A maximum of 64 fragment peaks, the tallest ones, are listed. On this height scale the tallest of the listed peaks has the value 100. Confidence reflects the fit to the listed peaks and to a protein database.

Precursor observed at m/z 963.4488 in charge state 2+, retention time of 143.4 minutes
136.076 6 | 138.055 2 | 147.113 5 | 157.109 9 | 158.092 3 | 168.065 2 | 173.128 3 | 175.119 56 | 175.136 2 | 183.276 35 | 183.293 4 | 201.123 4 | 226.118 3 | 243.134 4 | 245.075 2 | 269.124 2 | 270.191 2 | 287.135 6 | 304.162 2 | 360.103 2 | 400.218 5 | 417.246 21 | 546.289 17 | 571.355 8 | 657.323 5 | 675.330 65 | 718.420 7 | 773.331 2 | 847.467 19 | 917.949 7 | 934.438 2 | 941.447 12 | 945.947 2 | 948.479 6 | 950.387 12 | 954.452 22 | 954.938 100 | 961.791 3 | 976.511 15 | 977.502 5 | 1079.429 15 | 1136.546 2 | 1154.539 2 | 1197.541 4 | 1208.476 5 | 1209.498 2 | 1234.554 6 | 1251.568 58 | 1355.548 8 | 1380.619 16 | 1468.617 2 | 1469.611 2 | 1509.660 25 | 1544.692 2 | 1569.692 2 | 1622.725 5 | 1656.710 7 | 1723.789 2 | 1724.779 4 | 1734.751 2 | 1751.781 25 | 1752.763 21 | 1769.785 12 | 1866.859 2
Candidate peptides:
- RLSTIFEEC(cam)DEELER (prob. 99%)
Molecular formula: C80H128N22O31S
Monoisotopic mass: 1924.8837 Da
Mass error: -0.3 ppm
Precursor neutral mass: 1924.883 Da
Residues the ladder does not order: none
Marked peaks: 157.11 (y1-H2O) | 158.09 (y1-NH3) | 173.13 (int(LS-CO)) | 175.12 (y1) | 201.12 (int(LS)) | 243.13 (int(EL)) | 245.08 (int(DE)) | 270.19 (b2) | 287.14 (y2-NH3) | 304.16 (y2) | 400.22 (y3-NH3) | 417.25 (y3) | 546.29 (y4) | 571.36 (b5) | 657.32 (y5-H2O) | 675.33 (y5) | 718.42 (b6) | 773.33 (y6-NH3) | 847.47 (b7) | 950.39 (y7) | 954.45 (parent-H2O 2+) | 954.94 (parent-NH3 2+) | 976.51 (b8) | 1079.43 (y8) | 1136.55 (b9) | 1208.48 (y9) | 1234.55 (b10-NH3) | 1251.57 (b10) | 1355.55 (y10) | 1380.62 (b11) | 1468.62 (y11) | 1469.61 (y11 isotope) | 1509.66 (b12) | 1569.69 (y12) | 1622.73 (b13) | 1656.71 (y13) | 1723.79 (a14) | 1724.78 (a14 isotope) | 1734.75 (b14-NH3) | 1751.78 (b14) | 1752.76 (y14-NH3) | 1769.79 (y14)

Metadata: The sample derives from Homo sapiens. The sample: material: high-grade serous ovarian tumour tissue; clinical group: high-grade serous ovarian cancer. Peptides were generated by digestion with trypsin. The experiment used HCD for fragmentation.